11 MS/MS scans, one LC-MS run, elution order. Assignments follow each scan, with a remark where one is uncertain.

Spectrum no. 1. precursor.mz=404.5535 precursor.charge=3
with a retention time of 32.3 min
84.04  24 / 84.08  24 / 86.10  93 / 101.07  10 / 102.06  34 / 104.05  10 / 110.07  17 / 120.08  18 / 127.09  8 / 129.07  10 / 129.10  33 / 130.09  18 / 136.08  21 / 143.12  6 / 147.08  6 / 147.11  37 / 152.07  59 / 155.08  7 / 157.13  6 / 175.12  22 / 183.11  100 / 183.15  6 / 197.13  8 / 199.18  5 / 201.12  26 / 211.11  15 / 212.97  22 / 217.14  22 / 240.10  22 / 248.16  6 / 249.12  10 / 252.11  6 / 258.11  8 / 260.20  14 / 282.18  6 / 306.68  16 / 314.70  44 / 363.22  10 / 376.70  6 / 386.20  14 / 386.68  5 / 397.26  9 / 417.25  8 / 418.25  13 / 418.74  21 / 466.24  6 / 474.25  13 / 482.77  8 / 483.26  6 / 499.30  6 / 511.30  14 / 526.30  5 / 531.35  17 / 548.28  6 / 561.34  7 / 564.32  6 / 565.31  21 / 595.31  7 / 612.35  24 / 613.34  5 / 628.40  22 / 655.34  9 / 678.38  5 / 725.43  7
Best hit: EVEQLTNHLK at M+1 (almost certain)
PTMs: none | Explained intensity: 42% | Bond coverage: 6 of 9 | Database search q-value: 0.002 | Observed mass: 1210.639 Da (M+1 peak)
Labelled peaks: y1 147.11, y2 260.20, y3 397.26, y4 511.30, y5 612.35, y5^2+ 306.68, y6 725.43, y6^2+ 363.22, y1-H2O 129.10, y1-NH3 130.09, y7-NH3^2+ 418.74, y8-H2O^2+ 482.77, b2-H2O 211.11, a1 102.06, a2 201.12, immonium E-H2O 84.04, immonium K-NH3 84.08, immonium L/I 86.10, immonium Q 101.07, immonium H 110.07

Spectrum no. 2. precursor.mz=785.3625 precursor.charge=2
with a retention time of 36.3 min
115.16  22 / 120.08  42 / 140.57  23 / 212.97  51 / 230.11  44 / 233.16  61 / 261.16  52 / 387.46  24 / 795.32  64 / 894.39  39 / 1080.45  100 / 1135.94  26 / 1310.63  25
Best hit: FLTQGEVC[Propionamide]C[Propionamide]NGTR (highly likely)
PTMs: propionamide on C8 and propionamide on C9 | Explained intensity: 70% | Bond coverage: 4 of 12 | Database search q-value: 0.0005 | Observed mass: 1568.710 Da
Labelled peaks: y6 795.32, y7 894.39, y9 1080.45, b2 261.16, a2 233.16, int TQ 230.11, immonium F 120.08

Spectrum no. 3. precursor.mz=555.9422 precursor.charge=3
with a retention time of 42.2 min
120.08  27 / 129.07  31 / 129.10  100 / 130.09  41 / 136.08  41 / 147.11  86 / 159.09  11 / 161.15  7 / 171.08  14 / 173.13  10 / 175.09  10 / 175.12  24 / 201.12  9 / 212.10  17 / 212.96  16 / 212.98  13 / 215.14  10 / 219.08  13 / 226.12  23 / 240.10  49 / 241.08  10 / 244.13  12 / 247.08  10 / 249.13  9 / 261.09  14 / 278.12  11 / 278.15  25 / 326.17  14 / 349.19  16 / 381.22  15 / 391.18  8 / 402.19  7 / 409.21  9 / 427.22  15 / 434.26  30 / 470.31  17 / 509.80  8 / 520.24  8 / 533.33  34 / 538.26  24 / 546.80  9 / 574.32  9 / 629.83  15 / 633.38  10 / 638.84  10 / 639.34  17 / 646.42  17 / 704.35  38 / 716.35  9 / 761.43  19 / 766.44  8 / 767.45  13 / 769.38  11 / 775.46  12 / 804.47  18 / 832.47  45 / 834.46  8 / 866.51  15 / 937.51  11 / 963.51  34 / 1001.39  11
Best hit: EQMEEDKEIVSSIK at M+1 (almost certain)
PTMs: none | Explained intensity: 41% | Bond coverage: 9 of 13 | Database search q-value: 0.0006 | Observed mass: 1664.805 Da (M+1 peak)
Labelled peaks: y1 147.11, y4 434.26, y5 533.33, y6 646.42, y7 775.46, y9^2+ 509.80, y10^2+ 574.32, y11^2+ 638.84, y12^2+ 704.35, y1-H2O 129.10, y1-NH3 130.09, y11-H2O^2+ 629.83, b2-H2O 240.10, b2-NH3 241.08, b8-H2O 1001.39, y11^2+ isotope 639.34

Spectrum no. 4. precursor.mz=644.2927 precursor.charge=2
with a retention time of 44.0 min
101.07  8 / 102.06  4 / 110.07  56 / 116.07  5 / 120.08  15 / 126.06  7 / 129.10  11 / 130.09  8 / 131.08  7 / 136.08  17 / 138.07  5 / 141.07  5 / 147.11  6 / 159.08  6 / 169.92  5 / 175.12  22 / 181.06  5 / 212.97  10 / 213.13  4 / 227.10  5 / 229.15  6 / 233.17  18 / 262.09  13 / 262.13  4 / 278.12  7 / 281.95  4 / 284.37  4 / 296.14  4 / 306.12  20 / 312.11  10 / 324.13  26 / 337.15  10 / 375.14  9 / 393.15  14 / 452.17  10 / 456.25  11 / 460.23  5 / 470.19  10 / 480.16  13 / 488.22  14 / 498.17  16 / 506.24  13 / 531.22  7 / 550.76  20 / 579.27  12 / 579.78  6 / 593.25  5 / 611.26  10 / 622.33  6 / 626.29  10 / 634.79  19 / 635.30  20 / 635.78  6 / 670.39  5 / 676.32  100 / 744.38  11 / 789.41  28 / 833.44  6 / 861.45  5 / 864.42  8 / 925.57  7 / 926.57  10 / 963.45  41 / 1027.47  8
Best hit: EGHC[Propionamide]IPSMWR at M+1 (almost certain)
PTMs: propionamide on C4 | Explained intensity: 54% | Bond coverage: 6 of 9 | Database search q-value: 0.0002 | Observed mass: 1286.571 Da (M+1 peak)
Labelled peaks: y1 175.12, y4 579.27, y5 676.32, y6 789.41, y7 963.45, y8^2+ 550.76, b3 324.13, b4 498.17, b5 611.26, b3-H2O 306.12, b4-H2O 480.16, b5-H2O 593.25, a1 102.06, a2 159.08, a3 296.14, precursor-H2O^2+ 634.79, int HC[Propionamide] 312.11, immonium H 110.07, precursor-H2O^2+ isotope 635.30

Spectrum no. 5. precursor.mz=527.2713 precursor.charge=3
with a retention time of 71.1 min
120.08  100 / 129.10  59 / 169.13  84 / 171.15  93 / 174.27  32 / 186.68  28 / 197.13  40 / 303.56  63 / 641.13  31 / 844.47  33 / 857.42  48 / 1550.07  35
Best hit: KKGC[Propionamide]HPNDIENPR at M+1 (about even)
Observed mass: 1578.792 Da (M+1 peak)
Labelled peaks: y7 857.42, b2^2+ 129.10

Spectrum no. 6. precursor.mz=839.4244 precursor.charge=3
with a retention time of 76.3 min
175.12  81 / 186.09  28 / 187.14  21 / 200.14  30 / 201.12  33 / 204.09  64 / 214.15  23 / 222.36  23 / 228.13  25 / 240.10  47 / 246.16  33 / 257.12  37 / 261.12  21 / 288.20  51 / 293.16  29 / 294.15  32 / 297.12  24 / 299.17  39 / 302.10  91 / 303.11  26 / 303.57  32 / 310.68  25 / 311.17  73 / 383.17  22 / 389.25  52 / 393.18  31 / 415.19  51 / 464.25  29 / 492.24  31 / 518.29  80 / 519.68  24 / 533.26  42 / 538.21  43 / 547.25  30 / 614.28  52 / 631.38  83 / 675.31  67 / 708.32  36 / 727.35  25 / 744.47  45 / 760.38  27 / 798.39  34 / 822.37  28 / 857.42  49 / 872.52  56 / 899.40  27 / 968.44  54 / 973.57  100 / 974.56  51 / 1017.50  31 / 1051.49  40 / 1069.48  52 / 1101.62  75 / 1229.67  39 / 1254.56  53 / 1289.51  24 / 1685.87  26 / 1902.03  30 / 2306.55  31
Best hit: DGELQALAGQC[Propionamide]QQQTQLIETLR at M+2 (highly likely) or DGELQALAGQC[Propionamide]Q[Deamidated]QQTQLIETLR at M+1 (less likely)
PTMs: propionamide on C11 | Explained intensity: 33% | Bond coverage: 11 of 21 | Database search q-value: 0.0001 | Observed mass: 2515.251 Da (M+2 peak)
Labelled peaks, assuming the first: y1 175.12, y2 288.20, y3 389.25, y4 518.29, y5 631.38, y6 744.47, y7 872.52, y8 973.57, y9 1101.62, b3 302.10, b6 614.28, int AGQ 257.12

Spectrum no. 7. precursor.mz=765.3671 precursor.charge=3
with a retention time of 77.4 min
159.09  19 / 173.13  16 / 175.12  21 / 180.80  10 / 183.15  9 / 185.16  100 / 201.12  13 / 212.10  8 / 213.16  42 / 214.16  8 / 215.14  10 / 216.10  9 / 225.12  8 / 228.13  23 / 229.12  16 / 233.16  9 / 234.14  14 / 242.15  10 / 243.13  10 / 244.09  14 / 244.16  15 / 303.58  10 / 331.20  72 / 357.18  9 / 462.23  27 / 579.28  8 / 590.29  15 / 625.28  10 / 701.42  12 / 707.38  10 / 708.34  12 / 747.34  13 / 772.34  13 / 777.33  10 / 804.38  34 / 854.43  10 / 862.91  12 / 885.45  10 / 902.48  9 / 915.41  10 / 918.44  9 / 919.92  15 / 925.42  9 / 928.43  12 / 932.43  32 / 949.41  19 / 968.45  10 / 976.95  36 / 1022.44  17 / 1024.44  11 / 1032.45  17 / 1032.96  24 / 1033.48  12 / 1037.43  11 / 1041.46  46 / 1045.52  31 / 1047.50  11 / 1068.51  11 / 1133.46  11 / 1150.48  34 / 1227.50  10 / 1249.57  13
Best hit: VLENNSDLDQVLQDVQMPSK, carrying a sodium ion in place of a proton (+21.982 Da) at an undetermined site (highly likely)
Observed mass: 2293.079 Da
Labelled peaks: y2 234.14, y3 331.20, y4 462.23, y5 590.29, y7 804.38, y8 932.43, y9 1045.52, y15^2+ 862.91, y16^2+ 919.92, y17^2+ 976.95, y18^2+ 1041.46, b2 213.16, b7 772.34, b9 1022.44, b10 1150.48, b11 1249.57, y8-NH3 915.41, y17-NH3^2+ 968.45, y18-H2O^2+ 1032.45, y18-NH3^2+ 1032.96, b10-NH3 1133.46, a2 185.16, int DL-CO 201.12, int LE-CO 215.14, int EN-CO 216.10, int LE-H2O 225.12, int QV 228.13, int DL 229.12, int LQ 242.15, int LE 243.13, int EN 244.09, int LEN 357.18

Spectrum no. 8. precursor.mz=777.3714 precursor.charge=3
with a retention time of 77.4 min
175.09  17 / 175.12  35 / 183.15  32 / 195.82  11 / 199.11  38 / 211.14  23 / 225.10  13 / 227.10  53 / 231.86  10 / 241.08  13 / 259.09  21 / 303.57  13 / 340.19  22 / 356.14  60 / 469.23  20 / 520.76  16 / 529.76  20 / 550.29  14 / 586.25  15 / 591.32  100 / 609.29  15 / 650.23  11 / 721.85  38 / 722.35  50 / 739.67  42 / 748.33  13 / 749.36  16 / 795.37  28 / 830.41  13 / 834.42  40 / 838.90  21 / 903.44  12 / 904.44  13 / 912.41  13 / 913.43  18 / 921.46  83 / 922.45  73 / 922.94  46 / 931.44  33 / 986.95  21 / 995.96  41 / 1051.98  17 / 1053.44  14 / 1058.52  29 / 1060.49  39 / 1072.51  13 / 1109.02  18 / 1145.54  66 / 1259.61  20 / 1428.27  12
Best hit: LPEEW[Oxidation]SQWLSHSGWPGYVR (highly likely)
PTMs: oxidation on W5 | Explained intensity: 74% | Bond coverage: 11 of 18 | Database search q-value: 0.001 | Observed mass: 2329.092 Da
Labelled peaks: y1 175.12, y5 591.32, y7 834.42, y8 921.46, y9 1058.52, y9^2+ 529.76, y10 1145.54, y14^2+ 830.41, y15^2+ 931.44, y16^2+ 995.96, y17^2+ 1060.49, y18^2+ 1109.02, y18^3+ 739.67, b2 211.14, b3 340.19, b4 469.23, y8-H2O 903.44, y8-NH3 904.44, y9-H2O^2+ 520.76, y15-H2O^2+ 922.45, y15-NH3^2+ 922.94, y16-H2O^2+ 986.95, y17-NH3^2+ 1051.98, a2 183.15, int PE-CO 199.11, int SH 225.10, int PE 227.10, int EE-H2O 241.08, int EE 259.09, int PEE 356.14

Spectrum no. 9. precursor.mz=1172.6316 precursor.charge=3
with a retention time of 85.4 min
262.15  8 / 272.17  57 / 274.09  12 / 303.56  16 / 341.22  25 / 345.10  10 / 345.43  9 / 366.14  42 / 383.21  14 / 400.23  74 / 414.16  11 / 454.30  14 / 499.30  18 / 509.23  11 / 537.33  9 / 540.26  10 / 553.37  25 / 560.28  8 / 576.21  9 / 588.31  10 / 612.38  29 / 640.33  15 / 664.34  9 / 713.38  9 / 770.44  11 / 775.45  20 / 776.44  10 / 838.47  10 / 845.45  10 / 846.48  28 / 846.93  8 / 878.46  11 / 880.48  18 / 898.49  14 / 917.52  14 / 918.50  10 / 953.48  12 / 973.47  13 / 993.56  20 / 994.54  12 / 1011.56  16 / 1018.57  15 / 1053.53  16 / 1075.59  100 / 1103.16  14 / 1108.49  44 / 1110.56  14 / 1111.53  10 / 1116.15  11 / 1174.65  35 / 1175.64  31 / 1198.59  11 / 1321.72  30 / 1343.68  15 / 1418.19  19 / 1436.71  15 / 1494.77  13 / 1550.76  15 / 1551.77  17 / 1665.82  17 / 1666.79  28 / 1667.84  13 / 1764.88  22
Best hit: VLQLVEDTLPDNSILVVDGGDFVGTAAYLVQPR at M+2 (highly likely) or VLQLVEDTLPDN[Deamidated]SILVVDGGDFVGTAAYLVQPR at M+1 (less likely)
PTMs: none | Explained intensity: 52% | Bond coverage: 17 of 32 | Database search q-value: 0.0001 | Observed mass: 3514.873 Da (M+2 peak)
Labelled peaks, assuming the first: y2 272.17, y3 400.23, y4 499.30, y5 612.38, y6 775.45, y7 846.48, y8 917.52, y9 1018.57, y10 1075.59, y11 1174.65, y12 1321.72, y16 1665.82, y17 1764.88, b3 341.22, b4 454.30, b5 553.37, b8 898.49, b8-H2O 880.48, b9-H2O 993.56, b9-NH3 994.54, int DGGD 345.10, int PDNS 414.16, int PDNSIL 640.33

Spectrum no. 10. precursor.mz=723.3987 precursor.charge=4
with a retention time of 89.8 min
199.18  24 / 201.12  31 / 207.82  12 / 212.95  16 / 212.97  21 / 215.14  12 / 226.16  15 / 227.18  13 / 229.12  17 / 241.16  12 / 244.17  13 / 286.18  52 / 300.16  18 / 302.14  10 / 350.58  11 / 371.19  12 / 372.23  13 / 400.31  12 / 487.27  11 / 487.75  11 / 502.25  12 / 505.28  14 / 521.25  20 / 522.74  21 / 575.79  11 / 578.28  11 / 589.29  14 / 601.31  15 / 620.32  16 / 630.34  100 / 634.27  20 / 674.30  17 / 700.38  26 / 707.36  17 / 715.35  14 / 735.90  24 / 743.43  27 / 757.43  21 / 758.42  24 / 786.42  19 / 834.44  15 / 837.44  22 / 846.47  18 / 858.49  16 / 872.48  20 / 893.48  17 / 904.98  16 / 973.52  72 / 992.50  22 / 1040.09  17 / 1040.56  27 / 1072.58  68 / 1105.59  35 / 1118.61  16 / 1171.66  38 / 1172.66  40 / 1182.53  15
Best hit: TALLDAAGVASLLTTAEVVVTEIPKEEK with a sodium ion in place of a proton (+21.982 Da) (unlocalised) (about even)
Observed mass: 2889.566 Da
Labelled peaks: y5 630.34, y6 743.43, y7 872.48, y8 973.52, y8^2+ 487.27, y9 1072.58, y10 1171.66, y12^2+ 700.38, y13^2+ 735.90, y14^2+ 786.42, y16^2+ 893.48, b3 286.18, b9 834.44, b11 992.50, b12 1105.59, b6-H2O 589.29, int SL 201.12, int LT 215.14, int PK 226.16, int EV 229.12, int AEV 300.16, y10 isotope 1172.66

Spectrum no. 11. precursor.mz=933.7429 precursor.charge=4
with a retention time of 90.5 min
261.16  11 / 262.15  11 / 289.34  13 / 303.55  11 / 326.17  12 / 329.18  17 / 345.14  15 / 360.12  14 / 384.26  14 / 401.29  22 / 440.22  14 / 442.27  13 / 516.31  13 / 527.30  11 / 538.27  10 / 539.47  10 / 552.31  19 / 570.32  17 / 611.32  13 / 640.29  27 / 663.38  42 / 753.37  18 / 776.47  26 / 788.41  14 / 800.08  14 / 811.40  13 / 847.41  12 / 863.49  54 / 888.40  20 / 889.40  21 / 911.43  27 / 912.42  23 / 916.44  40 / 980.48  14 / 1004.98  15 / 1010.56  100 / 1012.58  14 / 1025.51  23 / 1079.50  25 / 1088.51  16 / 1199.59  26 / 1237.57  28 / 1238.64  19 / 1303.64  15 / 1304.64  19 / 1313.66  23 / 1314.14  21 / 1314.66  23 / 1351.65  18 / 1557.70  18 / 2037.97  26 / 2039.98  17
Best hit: GTLGLQPGDSALFIN[Deamidated]GLHIDLETQDIFSLFDILR at M+2 (about even) or GTLGLQPGDSALFINGLHIDLETQDIFSLFDILR at M+3 (less likely)
Observed mass: 3730.942 Da (M+2 peak)
Labelled peaks, assuming the first: y3 401.29, y4 516.31, y5 663.38, y6 776.47, y7 863.49, y8 1010.56, b4 329.18, b5 442.27, b6 570.32, y3-NH3 384.26, y10-NH3^2+ 611.32, b6-H2O 552.31, b11-NH3 980.48, int TQD 345.14

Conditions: Material from Bos taurus was analysed. Conditions of this sample: strain: German Holstein; material: kidney cortex and medulla; medium: total mixed ration, 15% crude protein. The peptides come from proteins digested with trypsin. What were the spectra measured on? Q Exactive HF.